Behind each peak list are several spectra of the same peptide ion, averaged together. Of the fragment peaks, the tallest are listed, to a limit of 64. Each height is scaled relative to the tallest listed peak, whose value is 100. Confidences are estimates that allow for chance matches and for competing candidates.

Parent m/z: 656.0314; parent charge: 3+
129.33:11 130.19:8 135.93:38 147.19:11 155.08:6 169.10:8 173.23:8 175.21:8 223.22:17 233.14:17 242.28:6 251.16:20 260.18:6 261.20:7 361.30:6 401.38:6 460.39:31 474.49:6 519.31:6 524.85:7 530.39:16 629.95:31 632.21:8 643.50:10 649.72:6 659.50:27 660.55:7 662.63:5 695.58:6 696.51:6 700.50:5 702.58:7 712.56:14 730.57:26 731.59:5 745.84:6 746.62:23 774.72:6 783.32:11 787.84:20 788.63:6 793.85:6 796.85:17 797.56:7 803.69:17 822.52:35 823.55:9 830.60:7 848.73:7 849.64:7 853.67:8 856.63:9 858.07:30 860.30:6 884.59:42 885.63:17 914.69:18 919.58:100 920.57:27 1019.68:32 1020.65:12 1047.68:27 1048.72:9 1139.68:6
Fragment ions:
- y1, 175.21
- y3, 401.38
- y5, 659.50
- y6, 822.52
- y7, 919.58
- y7 2+, 460.39
- y9, 1139.68
- y11 2+, 662.63
- b2 2+, 135.93
- b5, 643.50
- b6, 730.57
- b8, 884.59
- b9, 1047.68
- b6-H2O, 712.56
- a2, 242.28
- a6, 702.58
- y4 or b4, 530.39
- b13 2+ or y13-H2O 2+, 783.32
- y5 iso1, 660.55
- b6 iso1, 731.59
- y6 iso1, 823.55
- b8 iso1, 885.63
- y7 iso1, 920.57
- b9 iso1, 1048.72
First choice: LRLFLSPGYPYEEILR
Conf.: firm
Alternatives: none
PTMs: none
Formula: C94H144N22O24
Calculated mass: 1965.0724 Da
Matched intensity: 52%

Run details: This one is from Zea mays. The peptide ions were fragmented by HCD. Fragments were measured at unit resolution, so match them within 0.5 m/z.